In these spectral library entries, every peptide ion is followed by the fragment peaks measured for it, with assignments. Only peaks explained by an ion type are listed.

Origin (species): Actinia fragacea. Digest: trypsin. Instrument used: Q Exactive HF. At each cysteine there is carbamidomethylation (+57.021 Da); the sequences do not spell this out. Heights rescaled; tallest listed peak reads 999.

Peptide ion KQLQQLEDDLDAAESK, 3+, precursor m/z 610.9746
101.071	326	Imm-Q
102.055	314	Imm-E
129.102	428	y1-H2O
147.112	168	y1
187.071	111	int(DA)
201.123	267	int(DL-CO)
215.139	137	int(LE-CO)
229.118	220	int(DL)
234.144	552	y2
240.134	115	b2-NH3
242.149	172	int(QL)
243.133	188	int(LE)
249.655	144	b4++
313.684	167	b5++
345.176	218	y3-H2O
363.186	273	y3
370.206	138	int(QLQ)
370.245	221	b3
434.223	316	y4
481.276	232	b4-NH3
498.302	304	b4
505.260	601	y5
609.334	274	b5-NH3
620.287	999	y6
626.360	598	b5
733.370	341	y7
739.444	267	b6
848.395	219	y8
963.424	576	y9
1074.458	167	y10-H2O
1092.466	314	y10
1098.541	271	b9
Probability: 99%

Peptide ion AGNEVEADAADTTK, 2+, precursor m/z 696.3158
101.071	35	a2
102.055	41	Imm-E
129.066	69	b2
129.102	75	y1-H2O
130.086	46	y1-NH3
147.113	71	y1
172.071	65	int(GN)
187.071	45	int(AD)
226.082	79	b3-NH3
243.108	289	b3
244.092	260	int(NE)
248.160	94	y2
301.114	94	int(GNE)
343.161	99	int(NEV)
344.156	148	a4
349.207	179	y3
355.124	117	b4-NH3
372.150	315	b4
443.224	58	a5
454.191	54	b5-NH3
464.235	88	y4
471.218	65	b5
606.309	198	y6
721.334	189	y7
792.370	453	y8
903.397	222	y9-H2O
921.411	999	y9
1020.482	403	y10
1131.519	46	y11-H2O
1149.521	109	y11
Probability: 99%